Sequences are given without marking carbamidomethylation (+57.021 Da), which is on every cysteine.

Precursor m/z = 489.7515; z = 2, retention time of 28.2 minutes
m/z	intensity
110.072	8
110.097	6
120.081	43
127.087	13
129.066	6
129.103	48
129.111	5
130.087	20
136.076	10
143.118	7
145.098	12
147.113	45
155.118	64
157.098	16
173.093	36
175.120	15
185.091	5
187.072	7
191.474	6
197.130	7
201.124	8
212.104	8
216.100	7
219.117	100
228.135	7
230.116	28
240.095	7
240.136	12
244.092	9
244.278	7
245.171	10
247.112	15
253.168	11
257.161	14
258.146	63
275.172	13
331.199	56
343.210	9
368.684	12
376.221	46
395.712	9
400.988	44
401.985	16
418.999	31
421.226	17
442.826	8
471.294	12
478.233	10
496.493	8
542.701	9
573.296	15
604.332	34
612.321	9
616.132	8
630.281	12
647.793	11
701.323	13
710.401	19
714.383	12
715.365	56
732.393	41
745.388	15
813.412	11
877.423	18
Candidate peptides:
1) M[+15.9949]VQDITQK, 99%
Chemical formula: C40H71N11O15S; Monoisotopic mass: 977.4852 Da; Explained intensity: 41%; Source protein: Alpha-1,3-mannosyl-glycoprotein 4-beta-N-acetylglucosaminyltransferase C (MGAT4C, Q9UBM8); Protein positions: 152-159; Protein's organism: Homo sapiens; Neutral mass: 977.488 Da; Order not fixed by the main ion series: M1-V2, D4-I5
Peaks accounted for: {"y_1+": 147.11, "y_2+": 275.17, "y_3+": 376.22, "y_5+": 604.33, "y_6+": 732.39, "b_2+": 247.11, "y_1-H2O+": 129.10, "y_1-NH3+": 130.09, "y_2-H2O+": 257.16, "y_2-NH3+": 258.15, "y_4-H2O+": 471.29, "y_6-H2O+": 714.38, "y_6-NH3+": 715.37, "a_2+": 219.12}

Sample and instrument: The material is from Homo sapiens. Fragment ions were generated by HCD.